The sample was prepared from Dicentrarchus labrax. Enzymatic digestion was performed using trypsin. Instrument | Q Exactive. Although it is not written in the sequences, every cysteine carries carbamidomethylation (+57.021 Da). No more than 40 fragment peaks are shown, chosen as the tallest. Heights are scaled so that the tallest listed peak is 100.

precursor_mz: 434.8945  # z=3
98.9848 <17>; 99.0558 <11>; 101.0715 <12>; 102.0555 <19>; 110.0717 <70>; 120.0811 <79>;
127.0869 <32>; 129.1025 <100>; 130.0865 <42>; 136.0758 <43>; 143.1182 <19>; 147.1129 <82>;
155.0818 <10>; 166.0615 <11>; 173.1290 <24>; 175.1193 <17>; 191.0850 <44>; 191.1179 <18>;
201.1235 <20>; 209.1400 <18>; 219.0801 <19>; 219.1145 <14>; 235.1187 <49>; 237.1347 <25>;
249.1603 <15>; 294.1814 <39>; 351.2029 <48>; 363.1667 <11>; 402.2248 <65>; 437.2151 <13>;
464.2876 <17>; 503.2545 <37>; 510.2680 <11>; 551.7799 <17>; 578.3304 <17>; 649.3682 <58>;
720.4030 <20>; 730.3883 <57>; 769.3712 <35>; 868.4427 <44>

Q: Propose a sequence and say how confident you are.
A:
  ISPHVDTTGTFK, 0.99

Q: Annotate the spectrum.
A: 110.0717 immonium H; 120.0811 immonium F; 129.1025 y1-H2O; 130.0865 y1-NH3; 147.1129 y1; 173.1290 a2; 201.1235 b2; 294.1814 y2; 503.2545 y9++; 551.7799 y10++; 769.3712 y7; 868.4427 y8